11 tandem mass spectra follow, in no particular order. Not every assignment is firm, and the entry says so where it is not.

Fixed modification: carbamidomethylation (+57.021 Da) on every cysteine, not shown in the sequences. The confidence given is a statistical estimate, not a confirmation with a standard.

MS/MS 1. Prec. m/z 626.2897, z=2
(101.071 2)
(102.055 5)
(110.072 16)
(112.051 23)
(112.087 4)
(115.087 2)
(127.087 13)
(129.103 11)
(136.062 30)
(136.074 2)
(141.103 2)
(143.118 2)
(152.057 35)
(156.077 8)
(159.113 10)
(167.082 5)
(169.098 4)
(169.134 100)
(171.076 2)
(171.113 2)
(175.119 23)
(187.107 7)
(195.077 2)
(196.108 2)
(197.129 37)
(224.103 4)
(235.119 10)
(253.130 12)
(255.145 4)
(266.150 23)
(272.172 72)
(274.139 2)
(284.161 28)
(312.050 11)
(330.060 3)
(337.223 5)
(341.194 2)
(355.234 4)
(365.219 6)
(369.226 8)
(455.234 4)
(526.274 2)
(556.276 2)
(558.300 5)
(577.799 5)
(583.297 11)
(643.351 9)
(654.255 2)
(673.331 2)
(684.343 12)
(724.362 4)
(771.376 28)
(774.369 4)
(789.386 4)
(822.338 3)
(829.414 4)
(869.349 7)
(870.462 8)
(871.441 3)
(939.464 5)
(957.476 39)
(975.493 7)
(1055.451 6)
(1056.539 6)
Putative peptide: PVSVSTGANS[+79.9663]PR
Confidence: 0.99
Fragment ions:
m/z 112.087: immonium R-NH3
m/z 159.113: int VS-CO
m/z 169.098: int VS-H2O
m/z 169.134: a2
m/z 175.119: y1
m/z 187.107: int VS
m/z 197.129: b2
m/z 255.145: y2-NH3
m/z 266.150: b3-H2O
m/z 272.172: y2
m/z 274.139: int SVS
m/z 284.161: b3
m/z 341.194: y3-H3PO4
m/z 365.219: b4-H2O
m/z 455.234: y4-H3PO4
m/z 526.274: y5-H3PO4
m/z 583.297: y6-H3PO4
m/z 684.343: y7-H3PO4
m/z 771.376: y8-H3PO4
m/z 869.349: y8
m/z 957.476: y10-H3PO4
m/z 1055.451: y10
m/z 1056.539: y11-H3PO4

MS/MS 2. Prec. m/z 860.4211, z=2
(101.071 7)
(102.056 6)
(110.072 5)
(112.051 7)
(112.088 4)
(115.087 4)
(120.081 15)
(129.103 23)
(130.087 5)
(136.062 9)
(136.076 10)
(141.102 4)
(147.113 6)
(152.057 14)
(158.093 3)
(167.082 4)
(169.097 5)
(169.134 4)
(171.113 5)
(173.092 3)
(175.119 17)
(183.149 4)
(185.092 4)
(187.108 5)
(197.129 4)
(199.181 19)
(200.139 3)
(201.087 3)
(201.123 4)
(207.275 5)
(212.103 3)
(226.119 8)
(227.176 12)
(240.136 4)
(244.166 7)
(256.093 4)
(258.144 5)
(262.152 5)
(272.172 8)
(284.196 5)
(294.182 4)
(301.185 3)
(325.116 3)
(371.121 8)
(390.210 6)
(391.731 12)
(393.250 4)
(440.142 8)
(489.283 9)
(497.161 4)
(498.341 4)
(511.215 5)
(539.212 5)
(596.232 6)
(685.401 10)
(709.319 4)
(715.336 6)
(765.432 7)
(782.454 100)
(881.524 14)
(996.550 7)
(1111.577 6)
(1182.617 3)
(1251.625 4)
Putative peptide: LLGSS[+79.9663]ADDVPPVVQSR
Confidence: 0.65
Runners-up: LLGS[+79.9663]SADDVPPVVQSR - 0.30
Same sequence; the site is what is uncertain.
Fragment ions, taking the likeliest candidate:
m/z 101.071: immonium Q
m/z 112.088: immonium R-NH3
m/z 158.093: y1-NH3
m/z 169.134: int VP-CO
m/z 171.113: int LG
m/z 175.119: y1
m/z 197.129: int VP
m/z 199.181: a2
m/z 227.176: b2
m/z 240.136: int LGS-H2O
m/z 258.144: int LGS
m/z 262.152: y2
m/z 284.196: b3
m/z 294.182: int VPP
m/z 390.210: y3
m/z 393.250: int VPPV
m/z 489.283: y4
m/z 685.401: y6
m/z 765.432: y7-NH3
m/z 782.454: y7
m/z 881.524: y8
m/z 996.550: y9
m/z 1111.577: y10
m/z 1182.617: y11
m/z 1251.625: y12-H3PO4

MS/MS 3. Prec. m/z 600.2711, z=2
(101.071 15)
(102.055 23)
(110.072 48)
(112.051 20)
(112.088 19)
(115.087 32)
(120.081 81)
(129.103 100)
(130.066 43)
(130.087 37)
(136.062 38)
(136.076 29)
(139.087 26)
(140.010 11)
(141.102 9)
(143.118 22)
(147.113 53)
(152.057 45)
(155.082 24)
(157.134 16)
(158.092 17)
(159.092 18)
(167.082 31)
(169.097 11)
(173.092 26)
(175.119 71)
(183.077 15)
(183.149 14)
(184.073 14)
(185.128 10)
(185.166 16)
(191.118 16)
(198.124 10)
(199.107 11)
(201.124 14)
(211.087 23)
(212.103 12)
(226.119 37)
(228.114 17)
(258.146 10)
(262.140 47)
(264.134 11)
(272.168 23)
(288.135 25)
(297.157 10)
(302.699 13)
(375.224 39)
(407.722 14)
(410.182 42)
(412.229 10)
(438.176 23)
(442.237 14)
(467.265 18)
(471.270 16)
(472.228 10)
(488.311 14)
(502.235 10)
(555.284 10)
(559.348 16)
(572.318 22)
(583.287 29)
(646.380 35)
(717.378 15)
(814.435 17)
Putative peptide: EAS[+79.9663]WSAILDK
Confidence: 0.90
Runners-up: EASWS[+79.9663]AILDK - 0.05
Same sequence; the site is what is uncertain.
Fragment ions, taking the likeliest candidate:
m/z 102.055: a1
m/z 129.103: y1-H2O
m/z 130.087: y1-NH3
m/z 147.113: y1
m/z 159.092: immonium W
m/z 173.092: a2
m/z 183.077: b2-H2O
m/z 262.140: y2
m/z 375.224: y3
m/z 407.722: y7-H2O 2+
m/z 488.311: y4
m/z 559.348: y5
m/z 646.380: y6

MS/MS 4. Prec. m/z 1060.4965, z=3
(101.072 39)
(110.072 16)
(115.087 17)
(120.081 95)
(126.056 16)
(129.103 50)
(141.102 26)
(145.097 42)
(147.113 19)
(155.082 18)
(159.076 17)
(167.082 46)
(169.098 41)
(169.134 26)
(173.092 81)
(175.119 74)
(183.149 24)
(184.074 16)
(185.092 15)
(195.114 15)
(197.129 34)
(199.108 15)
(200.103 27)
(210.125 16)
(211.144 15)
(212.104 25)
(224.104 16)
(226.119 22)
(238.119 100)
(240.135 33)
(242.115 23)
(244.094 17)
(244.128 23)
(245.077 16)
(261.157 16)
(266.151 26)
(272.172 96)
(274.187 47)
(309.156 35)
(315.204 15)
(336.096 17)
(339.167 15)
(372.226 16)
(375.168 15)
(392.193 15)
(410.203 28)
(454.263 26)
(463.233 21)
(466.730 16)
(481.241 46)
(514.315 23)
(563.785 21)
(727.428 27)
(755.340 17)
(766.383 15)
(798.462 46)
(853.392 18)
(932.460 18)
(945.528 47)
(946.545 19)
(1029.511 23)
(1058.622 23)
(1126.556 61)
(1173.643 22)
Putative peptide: no peptide assigned

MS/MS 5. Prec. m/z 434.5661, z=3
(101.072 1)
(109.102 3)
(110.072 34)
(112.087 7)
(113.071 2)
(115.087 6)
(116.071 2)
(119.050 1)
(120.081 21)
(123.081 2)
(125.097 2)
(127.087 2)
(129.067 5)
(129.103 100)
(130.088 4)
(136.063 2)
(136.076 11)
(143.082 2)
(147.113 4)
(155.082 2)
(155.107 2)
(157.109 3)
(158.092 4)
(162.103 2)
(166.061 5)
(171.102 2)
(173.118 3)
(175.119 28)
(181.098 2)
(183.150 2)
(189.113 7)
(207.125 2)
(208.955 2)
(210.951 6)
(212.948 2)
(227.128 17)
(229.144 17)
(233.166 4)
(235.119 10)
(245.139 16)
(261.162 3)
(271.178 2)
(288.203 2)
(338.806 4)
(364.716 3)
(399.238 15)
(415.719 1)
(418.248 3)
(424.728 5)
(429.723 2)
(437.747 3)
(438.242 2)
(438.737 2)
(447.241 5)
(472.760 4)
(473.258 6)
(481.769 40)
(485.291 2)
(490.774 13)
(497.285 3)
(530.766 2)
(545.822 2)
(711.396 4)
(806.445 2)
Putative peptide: LKPHSRS[+79.9663]QLR
Confidence: 0.60
Runners-up: LKPHS[+79.9663]RSQLR - 0.40
Same sequence; the site is what is uncertain.
Fragment ions, taking the likeliest candidate:
m/z 101.072: immonium Q
m/z 110.072: immonium H
m/z 112.087: immonium R-NH3
m/z 157.109: y1-H2O
m/z 158.092: y1-NH3
m/z 175.119: y1
m/z 271.178: y2-NH3
m/z 288.203: y2
m/z 364.716: y6-H3PO4 2+
m/z 399.238: y3-NH3
m/z 481.769: y8-H3PO4 2+
m/z 485.291: y4-H3PO4
m/z 530.766: y8 2+
m/z 545.822: y9-H3PO4 2+

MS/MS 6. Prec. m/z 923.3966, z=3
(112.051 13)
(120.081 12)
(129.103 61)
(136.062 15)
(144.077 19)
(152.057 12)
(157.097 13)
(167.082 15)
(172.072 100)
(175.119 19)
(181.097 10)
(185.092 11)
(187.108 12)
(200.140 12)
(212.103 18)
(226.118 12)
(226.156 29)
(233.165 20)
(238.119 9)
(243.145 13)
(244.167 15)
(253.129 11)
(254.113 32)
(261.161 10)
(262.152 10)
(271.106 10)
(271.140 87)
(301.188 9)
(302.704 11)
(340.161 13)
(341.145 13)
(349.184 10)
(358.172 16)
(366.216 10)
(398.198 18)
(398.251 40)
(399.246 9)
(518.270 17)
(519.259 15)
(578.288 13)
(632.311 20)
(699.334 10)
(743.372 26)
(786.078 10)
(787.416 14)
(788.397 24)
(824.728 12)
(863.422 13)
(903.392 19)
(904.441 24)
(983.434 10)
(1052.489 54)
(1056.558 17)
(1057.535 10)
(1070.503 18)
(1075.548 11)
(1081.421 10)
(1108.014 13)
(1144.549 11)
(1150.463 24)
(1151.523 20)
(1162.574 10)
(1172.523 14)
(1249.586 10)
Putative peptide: unknown

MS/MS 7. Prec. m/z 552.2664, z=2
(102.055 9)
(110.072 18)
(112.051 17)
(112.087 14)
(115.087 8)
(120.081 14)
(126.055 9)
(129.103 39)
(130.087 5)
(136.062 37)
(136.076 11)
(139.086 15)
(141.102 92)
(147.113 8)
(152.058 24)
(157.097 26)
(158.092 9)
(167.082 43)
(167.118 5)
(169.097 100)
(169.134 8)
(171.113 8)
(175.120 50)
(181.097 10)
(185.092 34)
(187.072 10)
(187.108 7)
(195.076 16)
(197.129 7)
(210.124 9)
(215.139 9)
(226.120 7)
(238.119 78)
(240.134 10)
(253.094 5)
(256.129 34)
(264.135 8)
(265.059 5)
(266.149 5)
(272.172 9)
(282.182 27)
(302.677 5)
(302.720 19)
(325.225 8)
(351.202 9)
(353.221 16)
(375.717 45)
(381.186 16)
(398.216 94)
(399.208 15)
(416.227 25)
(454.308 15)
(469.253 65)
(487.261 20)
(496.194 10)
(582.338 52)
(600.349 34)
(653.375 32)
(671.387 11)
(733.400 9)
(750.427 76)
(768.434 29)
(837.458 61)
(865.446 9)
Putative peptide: APSPALAPGS[+79.9663]R
Confidence: 0.85
Runners-up: APS[+79.9663]PALAPGSR - 0.15
Same sequence; the site is what is uncertain.
Fragment ions, taking the likeliest candidate:
m/z 112.087: immonium R-NH3
m/z 141.102: a2
m/z 157.097: int PS-CO
m/z 158.092: y1-NH3
m/z 167.082: int PS-H2O
m/z 169.097: b2
m/z 175.120: y1
m/z 185.092: int PS
m/z 226.120: int APG
m/z 238.119: b3-H2O
m/z 256.129: b3
m/z 282.182: int PAL
m/z 353.221: int PALA
m/z 375.717: y8-H3PO4 2+
m/z 398.216: y4-H3PO4
m/z 469.253: y5-H3PO4
m/z 496.194: y4
m/z 582.338: y6-H3PO4
m/z 653.375: y7-H3PO4
m/z 750.427: y8-H3PO4
m/z 837.458: y9-H3PO4

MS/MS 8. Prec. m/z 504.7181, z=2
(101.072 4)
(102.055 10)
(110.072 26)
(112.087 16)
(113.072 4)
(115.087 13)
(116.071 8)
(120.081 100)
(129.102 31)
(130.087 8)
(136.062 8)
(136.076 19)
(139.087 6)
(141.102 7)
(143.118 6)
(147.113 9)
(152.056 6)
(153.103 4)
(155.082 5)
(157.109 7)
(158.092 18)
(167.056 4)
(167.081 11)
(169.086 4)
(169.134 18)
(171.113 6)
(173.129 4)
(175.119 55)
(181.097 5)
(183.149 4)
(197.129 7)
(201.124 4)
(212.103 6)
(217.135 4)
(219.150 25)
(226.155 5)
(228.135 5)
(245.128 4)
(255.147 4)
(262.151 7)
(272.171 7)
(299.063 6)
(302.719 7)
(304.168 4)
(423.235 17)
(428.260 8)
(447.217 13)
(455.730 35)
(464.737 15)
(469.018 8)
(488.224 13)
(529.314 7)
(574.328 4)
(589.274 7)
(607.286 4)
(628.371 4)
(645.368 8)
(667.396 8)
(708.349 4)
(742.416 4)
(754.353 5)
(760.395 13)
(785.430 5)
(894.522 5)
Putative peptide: RFS[+79.9663]DTFR
Confidence: 0.99
Fragment ions:
m/z 112.087: immonium R-NH3
m/z 120.081: immonium F
m/z 157.109: y1-H2O
m/z 158.092: y1-NH3
m/z 175.119: y1
m/z 304.168: b2
m/z 423.235: y3
m/z 455.730: precursor-H3PO4 2+
m/z 488.224: b4-H3PO4
m/z 589.274: b5-H3PO4
m/z 607.286: y5-H3PO4
m/z 754.353: y6-H3PO4

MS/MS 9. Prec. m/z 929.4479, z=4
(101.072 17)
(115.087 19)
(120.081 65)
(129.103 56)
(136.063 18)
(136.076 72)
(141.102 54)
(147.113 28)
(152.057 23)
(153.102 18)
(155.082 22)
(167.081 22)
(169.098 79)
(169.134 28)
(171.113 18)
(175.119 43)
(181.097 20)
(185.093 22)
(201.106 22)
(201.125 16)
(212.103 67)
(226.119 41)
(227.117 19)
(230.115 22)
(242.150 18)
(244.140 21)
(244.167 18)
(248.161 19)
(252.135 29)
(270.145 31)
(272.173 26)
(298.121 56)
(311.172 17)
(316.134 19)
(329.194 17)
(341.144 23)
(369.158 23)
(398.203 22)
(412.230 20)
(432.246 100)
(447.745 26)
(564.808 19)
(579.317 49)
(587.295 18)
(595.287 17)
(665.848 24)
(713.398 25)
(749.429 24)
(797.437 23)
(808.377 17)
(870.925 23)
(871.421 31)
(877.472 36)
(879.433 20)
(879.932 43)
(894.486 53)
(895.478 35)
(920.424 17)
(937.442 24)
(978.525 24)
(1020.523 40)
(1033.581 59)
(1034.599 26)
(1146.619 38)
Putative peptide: no reliable match

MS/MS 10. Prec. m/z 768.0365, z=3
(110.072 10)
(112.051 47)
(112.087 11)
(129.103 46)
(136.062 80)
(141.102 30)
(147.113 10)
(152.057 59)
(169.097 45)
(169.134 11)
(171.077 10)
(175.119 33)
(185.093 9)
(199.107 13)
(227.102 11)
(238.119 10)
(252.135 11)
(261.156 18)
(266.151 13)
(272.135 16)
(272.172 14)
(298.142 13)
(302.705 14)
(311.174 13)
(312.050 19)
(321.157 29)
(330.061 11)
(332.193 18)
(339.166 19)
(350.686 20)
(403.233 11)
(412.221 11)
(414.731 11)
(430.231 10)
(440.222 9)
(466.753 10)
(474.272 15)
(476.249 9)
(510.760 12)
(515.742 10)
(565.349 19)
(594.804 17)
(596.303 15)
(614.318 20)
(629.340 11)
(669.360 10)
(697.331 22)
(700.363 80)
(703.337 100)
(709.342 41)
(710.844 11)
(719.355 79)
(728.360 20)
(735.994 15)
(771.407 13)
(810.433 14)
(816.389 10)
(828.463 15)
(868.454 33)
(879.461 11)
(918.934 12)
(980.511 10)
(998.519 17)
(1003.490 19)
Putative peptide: KAETPSPVSTPAST[+79.9663]PAPEAAAGGK
Confidence: 0.70
Runners-up: KAETPSPVSTPAS[+79.9663]TPAPEAAAGGK - 0.25
Same sequence; the site is what is uncertain.
Fragment ions, taking the likeliest candidate:
m/z 129.103: y1-H2O
m/z 147.113: y1
m/z 261.156: y3
m/z 266.151: int PAP
m/z 298.142: int APE
m/z 311.174: b3-H2O
m/z 332.193: y4
m/z 350.686: y8 2+
m/z 403.233: y5
m/z 412.221: b4-H2O
m/z 430.231: b4
m/z 440.222: int PEAAA
m/z 474.272: y6
m/z 476.249: y11-H3PO4 2+
m/z 596.303: b6-H2O
m/z 614.318: b6
m/z 700.363: y8
m/z 703.337: y15 2+
m/z 771.407: y9
m/z 810.433: b8
m/z 868.454: y10
m/z 879.461: b9-H2O
m/z 980.511: b10-H2O
m/z 998.519: b10

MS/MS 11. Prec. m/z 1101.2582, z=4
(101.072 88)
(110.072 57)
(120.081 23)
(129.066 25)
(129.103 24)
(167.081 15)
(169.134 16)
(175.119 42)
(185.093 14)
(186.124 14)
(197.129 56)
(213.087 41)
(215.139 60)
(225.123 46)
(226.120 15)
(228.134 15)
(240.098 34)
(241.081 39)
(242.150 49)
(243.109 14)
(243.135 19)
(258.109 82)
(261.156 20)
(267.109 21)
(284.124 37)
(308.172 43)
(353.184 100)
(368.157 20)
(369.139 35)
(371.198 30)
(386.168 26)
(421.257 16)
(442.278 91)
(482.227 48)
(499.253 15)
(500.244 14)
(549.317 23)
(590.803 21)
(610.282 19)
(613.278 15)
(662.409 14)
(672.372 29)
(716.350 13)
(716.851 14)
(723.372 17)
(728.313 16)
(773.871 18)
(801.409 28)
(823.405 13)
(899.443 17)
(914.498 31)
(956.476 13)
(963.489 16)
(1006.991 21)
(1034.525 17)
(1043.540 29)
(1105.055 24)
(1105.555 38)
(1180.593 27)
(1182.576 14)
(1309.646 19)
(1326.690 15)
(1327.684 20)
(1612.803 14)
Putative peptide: none found

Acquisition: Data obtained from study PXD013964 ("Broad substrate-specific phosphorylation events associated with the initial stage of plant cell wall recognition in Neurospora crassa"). The sample originates from Neurospora crassa. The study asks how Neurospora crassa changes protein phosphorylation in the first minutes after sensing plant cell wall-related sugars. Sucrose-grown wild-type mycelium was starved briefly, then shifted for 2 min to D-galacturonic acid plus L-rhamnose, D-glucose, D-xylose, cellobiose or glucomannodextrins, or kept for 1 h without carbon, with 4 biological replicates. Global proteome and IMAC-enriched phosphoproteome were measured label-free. What were the spectra measured on? Q Exactive.